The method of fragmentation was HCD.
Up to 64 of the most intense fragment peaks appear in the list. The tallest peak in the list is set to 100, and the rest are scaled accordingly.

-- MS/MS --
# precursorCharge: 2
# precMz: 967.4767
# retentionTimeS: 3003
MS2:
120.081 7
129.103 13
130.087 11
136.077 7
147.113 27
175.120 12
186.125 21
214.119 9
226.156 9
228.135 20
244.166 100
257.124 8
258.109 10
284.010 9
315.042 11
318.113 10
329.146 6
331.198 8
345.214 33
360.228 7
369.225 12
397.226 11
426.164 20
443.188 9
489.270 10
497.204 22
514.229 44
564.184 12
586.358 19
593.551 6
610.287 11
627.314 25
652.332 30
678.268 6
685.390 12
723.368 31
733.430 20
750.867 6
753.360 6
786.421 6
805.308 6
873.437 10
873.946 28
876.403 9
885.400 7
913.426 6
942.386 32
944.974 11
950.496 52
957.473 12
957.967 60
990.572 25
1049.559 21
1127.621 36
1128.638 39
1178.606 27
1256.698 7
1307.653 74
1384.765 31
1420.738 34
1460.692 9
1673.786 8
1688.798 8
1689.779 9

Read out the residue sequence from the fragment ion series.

Taking the precursor at m/z 967.4767 with its charge of 2+, we get a neutral mass of 1932.939 Da.

For the y series, read from the C-terminus and start from water plus a proton (19.018):
y1 147.113: +128.095 = K
y3 360.228: +213.115 = maybe G + R, or N + V; order not shown
y4 489.270: +129.042 = E
y5 652.332: +163.062 = Y
y6 723.368: +71.036 = A
y8 950.496: +227.128 = maybe A + R, or L/I + N, or Q + V; order not shown
y9 1049.559: +99.063 = V
y10 1178.606: +129.047 = E
y11 1307.653: +129.047 = E
y12 1420.738: +113.085 = L/I
Beyond the last y ion, up to the whole peptide (MH+): 513.21 = an unassigned stretch

With a proton (1.007) as the starting point, the b ladder from the N-terminus reads:
b(n) 258.109: +257.102 = maybe A + W, or C(+57.02) + P, or E + Q; order not shown
b(n) 329.146: +71.037 = A
b(n) 443.188: +114.042 = N
b(n) 514.229: +71.041 = A
b(n) 627.314: +113.085 = L/I
b(n) 885.400: +258.086 = a gap consistent with E + E
b(n) 1688.798: +803.398 = an unassigned stretch
Spacing between the final b ion and MH+ minus water: 227.14 = maybe A + R, or L/I + N, or Q + V; order not shown

The complement of y 360.228 lies 114.07 from b 1688.798: N
The complement of y 147.113 lies 99.04 from b 1688.798: V

These steps get as far as (257.102 Da)ANALEEV(227.128 Da)AYENVK, leaving the gaps open. Any L could be I.

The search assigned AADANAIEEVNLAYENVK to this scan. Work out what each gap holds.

- AAD: calculated 257.101, observed 257.102
- NL: calculated 227.127, observed 227.128
Whole peptide: calculated 1932.943 Da, measured 1932.939.

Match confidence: probable
Annotation:
129.103,y1-H2O
130.087,y1-NH3
136.077,imm. Y
147.113,y1
186.125,int VN-CO
214.119,int VN
228.135,int NL
257.124,int ANA
258.109,b3
329.146,b4
360.228,y3
426.164,b5-NH3
443.188,b5
489.270,y4
497.204,b6-NH3
514.229,b6
610.287,b7-NH3
627.314,b7
652.332,y5
723.368,y6
885.400,b9
950.496,y8
1049.559,y9
1178.606,y10
1307.653,y11
1420.738,y12
1688.798,b16